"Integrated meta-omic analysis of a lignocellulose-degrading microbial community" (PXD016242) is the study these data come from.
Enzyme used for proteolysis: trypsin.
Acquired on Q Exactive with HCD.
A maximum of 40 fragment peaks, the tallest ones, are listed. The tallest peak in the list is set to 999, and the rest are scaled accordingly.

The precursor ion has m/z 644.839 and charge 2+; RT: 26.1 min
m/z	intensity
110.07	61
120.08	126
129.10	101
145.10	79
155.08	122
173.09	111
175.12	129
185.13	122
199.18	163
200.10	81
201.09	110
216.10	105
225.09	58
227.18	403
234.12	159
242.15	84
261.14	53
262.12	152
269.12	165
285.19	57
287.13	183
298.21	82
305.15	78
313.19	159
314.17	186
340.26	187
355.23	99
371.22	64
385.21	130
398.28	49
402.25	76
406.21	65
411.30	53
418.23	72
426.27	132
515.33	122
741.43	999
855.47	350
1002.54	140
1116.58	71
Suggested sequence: ATNFNPEINIR [99%]
PTMs: none | Intensity explained: 55% | Backbone bonds with an ion: 7 of 10 | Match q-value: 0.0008 | Observed mass: 1287.663 Da | Cleavage: one end was not made by the enzyme | Stretches of unproven order: A1-T2, P6-E7, N9-I10
Marked peaks:
- imm(F), 120.08
- a2, 145.10
- b2-H2O, 155.08
- b2, 173.09
- y1, 175.12
- int. TN, 216.10
- int. NF-CO, 234.12
- int. NF, 262.12
- b3-H2O, 269.12
- b3, 287.13
- y6++, 371.22
- y3, 402.25
- y4, 515.33
- y6, 741.43
- y7, 855.47
- y8, 1002.54
- y9, 1116.58